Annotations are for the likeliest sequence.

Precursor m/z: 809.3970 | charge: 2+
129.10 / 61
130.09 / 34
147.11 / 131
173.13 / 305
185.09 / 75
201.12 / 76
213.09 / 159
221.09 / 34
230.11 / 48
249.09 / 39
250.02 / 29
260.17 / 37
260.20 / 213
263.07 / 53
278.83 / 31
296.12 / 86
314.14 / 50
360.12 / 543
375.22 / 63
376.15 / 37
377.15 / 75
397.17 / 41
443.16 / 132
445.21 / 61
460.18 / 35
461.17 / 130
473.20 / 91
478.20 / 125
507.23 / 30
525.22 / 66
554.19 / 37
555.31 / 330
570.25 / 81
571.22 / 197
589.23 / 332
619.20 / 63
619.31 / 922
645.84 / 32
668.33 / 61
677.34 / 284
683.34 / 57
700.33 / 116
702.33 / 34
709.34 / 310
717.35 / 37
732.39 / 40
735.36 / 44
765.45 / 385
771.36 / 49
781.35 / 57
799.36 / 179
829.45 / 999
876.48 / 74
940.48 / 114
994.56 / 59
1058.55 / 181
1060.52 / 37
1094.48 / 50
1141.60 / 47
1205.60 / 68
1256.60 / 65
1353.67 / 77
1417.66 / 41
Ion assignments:
m/z 829.45: y(7)
m/z 619.31: y(5)
m/z 360.12: int(PDM(+15.99))
m/z 765.45: y(7)-CH4SO
m/z 589.23: int(PDM(+15.99)TQ)
m/z 555.31: y(5)-CH4SO
m/z 709.34: y(12)^2
m/z 173.13: a(2)
m/z 677.34: y(12)-CH4SO^2
m/z 260.20: y(2)
m/z 1058.55: y(9)
m/z 213.09: int(PD)
m/z 147.11: y(1)
m/z 461.17: int(PDM(+15.99)T)
m/z 700.33: y(12)-H2O^2
m/z 940.48: y(8)-NH3
m/z 473.20: int(LPDM(+15.99))
m/z 1353.67: y(12)-CH4SO
m/z 201.12: b(2)
m/z 185.09: int(PD-CO)
m/z 377.15: int(M(+15.99)TQ)
m/z 1205.60: y(10)
m/z 375.22: y(3)
m/z 129.10: y(1)-H2O
m/z 683.34: int(PLPM(+15.99)DI)
m/z 263.07: int(DM(+15.99))
m/z 230.11: int(TQ)
m/z 1417.66: y(12)
m/z 732.39: y(6)
m/z 249.09: int(M(+15.99)T)
m/z 376.15: int(M(+15.99)DI)
m/z 221.09: int(M(+15.99)T-CO)
m/z 130.09: y(1)-NH3
Candidate: SLPDM(+15.99)TQPLPM(+15.99)DIK, secure, 99%
Mods: oxidation on M5 and oxidation on M11
Molecular formula: C69H116N16O24S2
Calculated mass: 1616.7790 Da
Precursor error: +0.3 ppm
Bond coverage: 9 of 13
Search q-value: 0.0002
Protein: Nephrocystin 3-like N-terminal domain-containing protein (ASPBRDRAFT_162737, A0A1L9U5M6)
Protein positions: 1416-1429
Organism: Aspergillus brasiliensis
Measured neutral mass: 1616.779 Da
Order not shown by the fragments: S1-L2, P3-D4, T6-Q7, P10-M11

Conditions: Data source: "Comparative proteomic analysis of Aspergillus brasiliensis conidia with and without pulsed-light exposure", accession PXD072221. Source species: Aspergillus brasiliensis CBS 101740. Sample details: strain: CBS 101740; material: conidia; treatment: pulsed light; dose: 1.24 J/cm2. Enzymatic digestion was performed using trypsin. The instrument in this experiment was Q Exactive HF.